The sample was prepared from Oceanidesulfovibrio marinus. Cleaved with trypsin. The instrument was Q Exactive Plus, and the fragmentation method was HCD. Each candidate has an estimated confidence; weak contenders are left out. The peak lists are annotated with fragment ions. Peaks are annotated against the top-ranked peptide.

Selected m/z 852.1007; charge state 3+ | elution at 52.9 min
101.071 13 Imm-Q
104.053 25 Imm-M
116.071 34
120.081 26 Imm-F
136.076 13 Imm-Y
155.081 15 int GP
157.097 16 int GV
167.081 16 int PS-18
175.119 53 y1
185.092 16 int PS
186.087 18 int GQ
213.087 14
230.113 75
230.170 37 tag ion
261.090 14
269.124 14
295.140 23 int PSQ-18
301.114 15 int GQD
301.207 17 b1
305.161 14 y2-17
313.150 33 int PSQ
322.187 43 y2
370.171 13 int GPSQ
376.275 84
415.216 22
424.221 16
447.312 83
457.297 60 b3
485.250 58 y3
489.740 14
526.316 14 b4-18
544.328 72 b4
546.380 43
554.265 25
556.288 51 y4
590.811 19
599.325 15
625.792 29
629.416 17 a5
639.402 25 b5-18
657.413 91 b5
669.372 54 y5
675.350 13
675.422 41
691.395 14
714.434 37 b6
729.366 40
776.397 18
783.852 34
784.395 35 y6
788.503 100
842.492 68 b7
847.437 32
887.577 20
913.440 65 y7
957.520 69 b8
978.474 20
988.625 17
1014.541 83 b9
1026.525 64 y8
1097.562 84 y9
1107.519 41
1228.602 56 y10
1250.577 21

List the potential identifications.
(+229.16)-AGVSIGQDGPSQMALEDIAYFR - firm